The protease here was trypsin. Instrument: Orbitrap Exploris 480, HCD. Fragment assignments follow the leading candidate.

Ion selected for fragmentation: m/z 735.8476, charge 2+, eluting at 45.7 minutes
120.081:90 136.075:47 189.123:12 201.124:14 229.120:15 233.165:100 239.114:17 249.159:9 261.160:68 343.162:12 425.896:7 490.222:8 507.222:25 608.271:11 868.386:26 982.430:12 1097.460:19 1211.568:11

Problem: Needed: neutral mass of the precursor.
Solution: Applying (m/z − 1.00728) × 2 yields 1469.681 Da.

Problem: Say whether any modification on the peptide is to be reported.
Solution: No, nothing to report.

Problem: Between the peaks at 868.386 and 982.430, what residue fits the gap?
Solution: The residue matching the gap of 114.044 is asparagine (N), residue mass 114.043.

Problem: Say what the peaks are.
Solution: 507.222 [y4], 608.271 [y5], 868.386 [y7], 982.430 [y8], 1097.460 [y9], 261.160 [b2], 233.165 [a2], 201.124 [internal-LD-CO], 229.120 [internal-LD], 239.114 [internal-TH], 343.162 [internal-LDN], 120.081 [Imm-F], 136.075 [Imm-Y]

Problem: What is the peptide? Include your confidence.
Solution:
1) FLLDNPYTHTYS (99%)

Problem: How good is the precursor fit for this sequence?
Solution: Expected m/z 735.8486; deviation -1.4 ppm.

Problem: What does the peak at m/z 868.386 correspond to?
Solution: At m/z 868.386: y7, corresponding to the last 7 residues (PYTHTYS), charge 1+.

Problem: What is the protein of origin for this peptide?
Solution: Phospholipase A2 (PLA2G1B, P04054), residues 85 to 96.